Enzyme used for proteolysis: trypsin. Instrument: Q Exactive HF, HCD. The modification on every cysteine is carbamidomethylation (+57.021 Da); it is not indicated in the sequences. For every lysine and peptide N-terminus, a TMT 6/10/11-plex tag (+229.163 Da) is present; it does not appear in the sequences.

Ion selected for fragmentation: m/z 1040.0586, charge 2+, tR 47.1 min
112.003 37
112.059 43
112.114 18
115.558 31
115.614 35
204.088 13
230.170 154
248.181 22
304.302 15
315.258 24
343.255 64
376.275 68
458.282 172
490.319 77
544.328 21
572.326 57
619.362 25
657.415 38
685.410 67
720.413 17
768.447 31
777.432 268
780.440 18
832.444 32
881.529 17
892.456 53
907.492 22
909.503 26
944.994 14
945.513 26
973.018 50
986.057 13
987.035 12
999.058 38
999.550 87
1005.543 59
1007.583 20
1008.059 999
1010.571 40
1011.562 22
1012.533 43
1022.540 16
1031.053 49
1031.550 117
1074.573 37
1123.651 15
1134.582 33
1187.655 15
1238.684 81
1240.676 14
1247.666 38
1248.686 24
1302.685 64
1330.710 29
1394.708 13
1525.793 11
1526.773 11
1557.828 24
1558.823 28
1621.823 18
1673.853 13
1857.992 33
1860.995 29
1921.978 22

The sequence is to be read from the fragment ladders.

A precursor at m/z 1040.0586 with charge 2+ means a neutral mass of 2078.103 Da.

y series, C-terminal end first, starting from the mass of water plus a proton (19.018):
y1 376.275: +357.257 = K(+229.16)
y2 490.319: +114.044 = N
y3 619.362: +129.043 = E
y4 720.413: +101.051 = T
y5 777.432: +57.019 = G
y6 892.456: +115.024 = D
y7 1005.543: +113.087 = L/I
y8 1134.582: +129.039 = E
y9 1247.666: +113.084 = L/I
y10 1394.708: +147.042 = M(+15.99)
y12 1621.823: +227.115 = possibly L/I + N, or Q + V (order not shown)
From the final y ion to the full peptide (MH+): 457.29 = possibly D + L/I, or E + V, after taking off the terminal +229.16 (order not shown)

b ions, from the N-terminus, starting at a proton (1.007):
b1 343.255: +342.248 = L/I with the terminal +229.16
b2 458.282: +115.027 = D
b3 572.326: +114.044 = N
b4 685.410: +113.084 = L/I
b5 832.444: +147.034 = M(+15.99)
b7 1074.573: +242.129 = possibly E + L/I (order not shown)
b8 1187.655: +113.082 = L/I
b9 1302.685: +115.030 = D

LDNLM[Oxidation]LELDGTENK is the matched peptide, and its calculated mass is 2078.097 Da. The ladders do not distinguish L from I.

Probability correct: 99%
Fragment annotation:
- tag ion, 230.170
- a1, 315.258
- b1, 343.255
- y1, 376.275
- b2, 458.282
- y2, 490.319
- a3, 544.328
- b3, 572.326
- y3, 619.362
- a4, 657.415
- b4, 685.410
- y4, 720.413
- b5-CH4SO, 768.447
- y5, 777.432
- b5, 832.444
- b6-CH4SO, 881.529
- y6, 892.456
- y7, 1005.543
- p-CH4SO^2+, 1008.059
- b7-CH4SO, 1010.571
- p-H2O^2+, 1031.053
- p-NH3^2+, 1031.550
- b7, 1074.573
- b8-CH4SO, 1123.651
- y8, 1134.582
- b8, 1187.655
- b9-CH4SO, 1238.684
- y9, 1247.666
- b9, 1302.685
- y10-CH4SO, 1330.710
- y10, 1394.708
- b12-CH4SO, 1525.793
- y12-CH4SO, 1557.828
- y12-CH4SO isotope, 1558.823
- y12, 1621.823